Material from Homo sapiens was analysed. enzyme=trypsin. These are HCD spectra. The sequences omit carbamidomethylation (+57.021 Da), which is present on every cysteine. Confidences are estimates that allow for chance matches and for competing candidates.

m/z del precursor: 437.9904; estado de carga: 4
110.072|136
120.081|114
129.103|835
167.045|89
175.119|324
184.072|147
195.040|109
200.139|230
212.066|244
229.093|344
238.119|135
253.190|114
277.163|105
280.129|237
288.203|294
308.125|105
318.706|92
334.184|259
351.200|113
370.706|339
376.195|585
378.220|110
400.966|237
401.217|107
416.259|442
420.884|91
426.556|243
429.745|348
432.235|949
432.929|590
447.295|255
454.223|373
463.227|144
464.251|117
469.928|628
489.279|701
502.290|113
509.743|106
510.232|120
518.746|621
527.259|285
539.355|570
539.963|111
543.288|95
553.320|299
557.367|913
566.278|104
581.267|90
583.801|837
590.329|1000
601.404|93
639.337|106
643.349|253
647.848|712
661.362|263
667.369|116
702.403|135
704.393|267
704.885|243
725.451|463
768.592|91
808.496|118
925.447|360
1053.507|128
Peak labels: 175.119 y1 +R | 288.203 y2 +L | 416.259 y3 +Q | 553.320 y4 +H | 277.163 y4++ | 667.369 y5 +N | 334.184 y5++ | 925.447 y7 +EE | 463.227 y7++ | 1053.507 y8 +Q | 527.259 y8++ | 583.801 y9++ +L | 647.848 y10++ +K | 432.235 y10+++ | 704.393 y11++ +I | 469.928 y11+++ | 229.093 b2 +NN | 454.223 y7-H2O++ | 518.746 y8-NH3++ | 639.337 y10-NH3++ | 212.066 b2-NH3 | 110.072 immonium H
Suggested sequence: NNIIKLQEENHQLR
How sure: firm, 99%
Mods: none
Molecular formula: C74H125N25O24
Theoretical neutral mass: 1747.9329 Da
Cleavages seen: 11 of 13
Order not shown by the fragments: none